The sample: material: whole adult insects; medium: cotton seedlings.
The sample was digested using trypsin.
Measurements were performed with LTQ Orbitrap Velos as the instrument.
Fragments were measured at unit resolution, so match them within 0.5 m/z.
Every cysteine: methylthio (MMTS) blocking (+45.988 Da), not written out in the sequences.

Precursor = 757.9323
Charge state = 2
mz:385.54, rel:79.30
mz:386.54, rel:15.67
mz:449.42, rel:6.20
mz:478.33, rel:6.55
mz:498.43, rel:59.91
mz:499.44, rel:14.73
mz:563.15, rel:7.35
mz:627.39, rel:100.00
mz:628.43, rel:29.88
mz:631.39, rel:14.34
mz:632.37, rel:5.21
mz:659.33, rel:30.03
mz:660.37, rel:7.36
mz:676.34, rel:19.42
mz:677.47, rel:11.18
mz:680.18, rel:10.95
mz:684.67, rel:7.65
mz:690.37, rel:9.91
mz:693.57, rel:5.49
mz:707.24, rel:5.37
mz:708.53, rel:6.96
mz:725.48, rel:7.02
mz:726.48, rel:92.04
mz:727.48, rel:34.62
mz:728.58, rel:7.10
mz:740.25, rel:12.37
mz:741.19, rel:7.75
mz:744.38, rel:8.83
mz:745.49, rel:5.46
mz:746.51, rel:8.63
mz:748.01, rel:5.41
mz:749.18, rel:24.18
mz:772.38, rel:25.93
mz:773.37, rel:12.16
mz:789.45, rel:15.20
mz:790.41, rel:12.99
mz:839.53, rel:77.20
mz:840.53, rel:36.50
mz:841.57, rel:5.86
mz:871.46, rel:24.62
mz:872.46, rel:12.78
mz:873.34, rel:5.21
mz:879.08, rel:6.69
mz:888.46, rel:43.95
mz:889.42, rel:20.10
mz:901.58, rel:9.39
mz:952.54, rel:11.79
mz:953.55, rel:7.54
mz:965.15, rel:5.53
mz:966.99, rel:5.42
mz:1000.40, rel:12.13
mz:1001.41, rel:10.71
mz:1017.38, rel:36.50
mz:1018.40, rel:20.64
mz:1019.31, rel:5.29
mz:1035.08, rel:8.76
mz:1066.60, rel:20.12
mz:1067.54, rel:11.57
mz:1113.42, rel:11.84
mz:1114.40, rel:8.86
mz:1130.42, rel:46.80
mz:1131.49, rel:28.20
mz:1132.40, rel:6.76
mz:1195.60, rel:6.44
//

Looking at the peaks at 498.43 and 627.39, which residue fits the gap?
Peak-to-peak difference 128.96; matches glutamate (E), residue mass 129.04.

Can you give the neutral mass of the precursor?
Result 1513.850 Da; calc: (m/z − 1.00728) × 2.

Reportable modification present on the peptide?
Modifications to report: none.

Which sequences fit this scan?
VGYENLLVEIPLR (prob. 99%)

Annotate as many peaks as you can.
498.43: y4, 499.44: y4+i, 563.15: b5, 627.39: y5, 628.43: y5+i, 659.33: b6-17, 660.37: b6-17+i, 676.34: b6, 677.47: b6+i, 680.18: y11^2, 726.48: y6, 727.48: y6+i, 749.18: parent-18^2, 772.38: b7-17, 773.37: b7-17+i, 789.45: b7, 839.53: y7, 840.53: y7+i, 871.46: b8-17, 872.46: b8-17+i, 888.46: b8, 889.42: b8+i, 952.54: y8, 953.55: y8+i, 1066.60: y9, 1067.54: y9+i, 1195.60: y10

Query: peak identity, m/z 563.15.
The ion b5 gives the peak at m/z 563.15; it corresponds to the first 5 residues (VGYEN), charge 1+.